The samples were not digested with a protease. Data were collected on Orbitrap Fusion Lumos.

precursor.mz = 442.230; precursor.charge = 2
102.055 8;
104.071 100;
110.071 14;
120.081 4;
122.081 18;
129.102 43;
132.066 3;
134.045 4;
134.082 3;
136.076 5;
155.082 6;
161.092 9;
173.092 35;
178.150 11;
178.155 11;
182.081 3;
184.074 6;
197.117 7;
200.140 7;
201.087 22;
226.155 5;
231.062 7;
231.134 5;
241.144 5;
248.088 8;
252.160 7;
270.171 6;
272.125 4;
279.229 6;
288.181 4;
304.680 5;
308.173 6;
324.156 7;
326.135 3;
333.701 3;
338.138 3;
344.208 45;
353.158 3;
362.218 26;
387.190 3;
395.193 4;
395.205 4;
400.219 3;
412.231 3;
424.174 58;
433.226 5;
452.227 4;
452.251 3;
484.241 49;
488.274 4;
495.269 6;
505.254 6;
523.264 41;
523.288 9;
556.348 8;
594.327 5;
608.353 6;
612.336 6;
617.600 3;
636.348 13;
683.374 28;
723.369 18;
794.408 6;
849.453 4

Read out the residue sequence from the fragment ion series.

The 2+ precursor ion, m/z 442.230, has neutral mass 882.445 Da.

From the C-terminus, the y series, with water plus one proton (19.018) as its origin:
y2 161.092: +142.074 = tentatively A + A
y4 387.190: +226.098 = a gap that may be E + P (this step gives no order)
y5 484.241: +97.051 = P
y6 612.336: +128.095 = K
y7 683.374: +71.038 = A
Difference between MH+ and the last y ion: 200.08 = a gap that may be A + E, or C + P (this step gives no order)

b series, read from the N-terminus, starting from a proton (1.007):
b2 201.087: +200.080 = a gap that may be A + E, or C + P (this step gives no order)
b3 272.125: +71.038 = A
b4 400.219: +128.094 = K
b6 594.327: +194.108 = tentatively P + P
b7 723.369: +129.042 = E
b8 794.408: +71.039 = A
From the last b ion up to MH+ less water: 71.03 = A

Across the two ladders, b 594.327 to the complement of y 387.190: 97.06 = P

Together the steps give (200.080 Da)AKPPEAA, with each open stretch written as its mass.

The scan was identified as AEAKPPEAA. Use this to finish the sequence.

Gap 200.080 -> AE (200.080)
Its calculated mass is 882.445 Da, and the precursor gives 882.445.

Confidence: near certain
Annotation: 484.241 [y5] | 173.092 [a2] | 683.374 [y7] | 201.087 [b2] | 723.369 [b7] | 161.092 [y2] | 102.055 [Imm-E] | 324.156 [internal-PPE] | 612.336 [y6] | 794.408 [b8] | 594.327 [b6] | 433.226 [p-H2O++] | 272.125 [b3] | 395.193 [internal-PPEA] | 387.190 [y4] | 452.251 [internal-KPPE] | 400.219 [b4]